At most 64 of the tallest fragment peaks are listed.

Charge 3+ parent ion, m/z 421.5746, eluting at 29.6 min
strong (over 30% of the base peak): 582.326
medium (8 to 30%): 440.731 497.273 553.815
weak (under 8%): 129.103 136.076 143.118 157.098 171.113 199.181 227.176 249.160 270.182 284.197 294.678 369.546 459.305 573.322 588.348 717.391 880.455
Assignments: {"459.305": "y4", "588.348": "y5 +E", "294.678": "y5++", "717.391": "y6 +E", "880.455": "y7 +Y", "440.731": "y7++", "497.273": "y8++ +L", "553.815": "y9++ +L", "369.546": "y9+++", "582.326": "y10++ +G", "157.098": "b2 +VG", "270.182": "b3 +L", "573.322": "y10-H2O++", "129.103": "a2", "143.118": "internal GL-CO", "171.113": "internal GL", "199.181": "internal LL-CO", "227.176": "internal LL", "284.197": "internal GLL", "136.076": "Imm-Y"}
Assignment: VGLLYEEGVRK - secure
Molecular formula: C57H95N15O17
Theoretical neutral mass: 1261.7030 Da
Precursor mass error: -0.8 ppm
Cleavages seen: 7 of 10
Observed mass: 1261.702 Da
Order not fixed by the main ion series: G8-K11

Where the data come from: Conditions of this sample: run type: standard. The spectra were recorded with HCD fragmentation. Origin: chemical peptide synthesis.